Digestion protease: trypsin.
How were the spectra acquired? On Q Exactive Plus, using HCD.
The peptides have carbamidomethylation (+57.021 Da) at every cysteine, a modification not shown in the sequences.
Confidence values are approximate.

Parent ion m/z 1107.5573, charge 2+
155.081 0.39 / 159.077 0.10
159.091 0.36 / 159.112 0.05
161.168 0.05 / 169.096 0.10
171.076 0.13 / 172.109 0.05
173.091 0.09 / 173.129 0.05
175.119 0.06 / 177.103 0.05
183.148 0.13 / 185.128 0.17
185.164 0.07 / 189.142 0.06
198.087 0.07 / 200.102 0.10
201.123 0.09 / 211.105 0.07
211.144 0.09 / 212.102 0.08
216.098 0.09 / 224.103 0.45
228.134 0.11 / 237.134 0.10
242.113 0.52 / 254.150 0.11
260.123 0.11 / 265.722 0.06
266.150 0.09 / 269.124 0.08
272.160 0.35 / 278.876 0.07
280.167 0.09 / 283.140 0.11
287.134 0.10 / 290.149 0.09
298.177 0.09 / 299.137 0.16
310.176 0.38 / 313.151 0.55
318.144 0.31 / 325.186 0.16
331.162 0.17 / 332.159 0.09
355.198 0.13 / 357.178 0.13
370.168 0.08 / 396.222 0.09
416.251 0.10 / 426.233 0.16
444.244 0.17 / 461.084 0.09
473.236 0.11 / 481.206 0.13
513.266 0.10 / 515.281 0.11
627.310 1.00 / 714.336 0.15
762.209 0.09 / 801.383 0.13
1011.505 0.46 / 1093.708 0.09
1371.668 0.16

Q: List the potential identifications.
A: ATSALAQSISSWPLSSPGYYK 0.99

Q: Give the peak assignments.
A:
  155.081 b2-H2O
  159.077 int SA
  159.091 imm(W)
  172.109 int AQ-CO
  173.091 b2
  173.129 int SI-CO
  183.148 int PL-CO
  185.128 int AL
  198.087 int QS-H2O
  200.102 int AQ
  201.123 int SI
  211.144 int PL
  216.098 int QS
  242.113 b3-H2O
  254.150 int SAL-H2O
  260.123 b3
  269.124 int AQS-H2O
  272.160 int SAL
  280.167 int PLS-H2O
  287.134 int AQS
  298.177 int PLS
  310.176 y2
  313.151 b4-H2O
  318.144 int PGY
  331.162 b4
  416.251 a5
  426.233 b5-H2O
  444.244 b5
  473.236 y3
  481.206 int PGYY
  515.281 b6
  627.310 y5
  714.336 y6
  801.383 y7
  1011.505 y9
  1371.668 y12

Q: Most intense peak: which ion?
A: m/z 627.310 is assigned as y5, that is, the last 5 residues (PGYYK), charge 1+.

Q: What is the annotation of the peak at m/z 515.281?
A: The ion b6 accounts for m/z 515.281: the first 6 residues (ATSALA), charge 1+.

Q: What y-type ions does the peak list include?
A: y2, y3, y5, y6, y7, y9 and y12.

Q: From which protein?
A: Uptake hydrogenase large subunit (EHO51_17480, A0A3G8MAN2, Methylocystis rosea), residues 170 to 190.